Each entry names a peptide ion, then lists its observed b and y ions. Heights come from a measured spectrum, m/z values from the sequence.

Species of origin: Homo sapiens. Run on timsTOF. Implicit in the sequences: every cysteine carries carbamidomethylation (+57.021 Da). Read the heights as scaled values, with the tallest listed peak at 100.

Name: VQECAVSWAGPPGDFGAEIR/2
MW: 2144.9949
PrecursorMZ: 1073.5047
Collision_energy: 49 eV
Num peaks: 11
545.304 76 y5
588.245 100 b5
687.313 90 b6
692.373 35 y6
774.345 68 b7
960.424 55 b8
1031.462 75 b9
1058.526 54 y10
1115.548 89 y11
1186.585 31 y12
1459.696 38 y14

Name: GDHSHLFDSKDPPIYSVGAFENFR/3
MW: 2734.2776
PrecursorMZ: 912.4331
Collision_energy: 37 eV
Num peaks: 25
397.147 18 b4
534.206 20 b5
620.273 81 b11^2+
647.290 29 b6
700.354 56 y12^2+
712.341 13 y5
717.326 42 b13^2+
748.880 81 y13^2+
773.868 45 b14^2+
783.378 39 y6
806.394 47 y14^2+
840.400 29 y7
855.400 40 b15^2+
870.441 28 y15^2+
909.385 33 b8
939.468 30 y8
948.450 100 b17^2+
971.471 48 y17^2+
1012.479 36 b19^2+
1026.500 19 y9
1101.547 46 y19^2+
1189.564 39 y10
1239.539 15 b11
1336.592 41 b12
1399.700 28 y12

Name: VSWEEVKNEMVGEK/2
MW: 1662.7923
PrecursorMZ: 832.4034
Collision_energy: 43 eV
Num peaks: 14
333.177 98 y3
373.187 85 b3
432.245 65 y4
502.230 38 b4
563.286 63 y5
631.272 64 b5
806.371 63 y7
934.466 78 y8
1033.535 48 y9
1162.577 100 y10
1232.562 22 b10
1291.620 50 y11
1477.699 27 y12
1564.731 36 y13

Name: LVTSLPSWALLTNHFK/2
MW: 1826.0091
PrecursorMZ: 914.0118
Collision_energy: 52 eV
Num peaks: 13
294.181 49 y2
314.207 32 b3
401.239 58 b4
431.240 32 y3
514.324 29 b5
545.283 28 y4
646.331 37 y5
759.415 51 y6
872.499 26 y7
943.536 12 y8
1216.647 20 y10
1313.700 100 y11
1513.816 16 y13